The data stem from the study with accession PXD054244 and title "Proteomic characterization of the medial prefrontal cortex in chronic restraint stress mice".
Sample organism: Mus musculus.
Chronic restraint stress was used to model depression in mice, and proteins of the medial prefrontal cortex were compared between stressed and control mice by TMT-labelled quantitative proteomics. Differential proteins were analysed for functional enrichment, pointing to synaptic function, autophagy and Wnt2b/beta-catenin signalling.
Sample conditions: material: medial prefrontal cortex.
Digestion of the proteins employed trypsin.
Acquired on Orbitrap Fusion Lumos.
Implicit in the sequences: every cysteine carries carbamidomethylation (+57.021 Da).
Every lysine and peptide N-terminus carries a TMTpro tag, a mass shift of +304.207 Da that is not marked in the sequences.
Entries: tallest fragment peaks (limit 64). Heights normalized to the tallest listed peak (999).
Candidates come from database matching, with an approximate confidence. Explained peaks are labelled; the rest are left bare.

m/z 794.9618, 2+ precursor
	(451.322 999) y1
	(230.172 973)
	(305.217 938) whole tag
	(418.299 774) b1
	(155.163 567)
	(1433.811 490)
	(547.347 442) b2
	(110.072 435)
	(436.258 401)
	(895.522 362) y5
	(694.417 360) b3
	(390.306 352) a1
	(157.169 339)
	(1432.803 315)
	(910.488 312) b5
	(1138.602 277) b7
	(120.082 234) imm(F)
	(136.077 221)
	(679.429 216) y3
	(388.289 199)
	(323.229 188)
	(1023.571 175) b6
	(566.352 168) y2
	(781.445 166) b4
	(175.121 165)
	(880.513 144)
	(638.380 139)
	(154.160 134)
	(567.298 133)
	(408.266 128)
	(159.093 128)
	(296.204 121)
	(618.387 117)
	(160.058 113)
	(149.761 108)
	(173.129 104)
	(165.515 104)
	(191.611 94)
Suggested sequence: IEFSELDK 99%
Modified residues: only the fixed ones
Elemental formula: C60[13C]14H119N11[15N]4O22
Calculated monoisotopic mass: 1587.9005 Da
Matched intensity: 50%
Backbone bonds with an ion: 7 of 7
Protein's organism: Mus musculus
Neutral mass: 1587.909 Da
Stretches of unproven order: none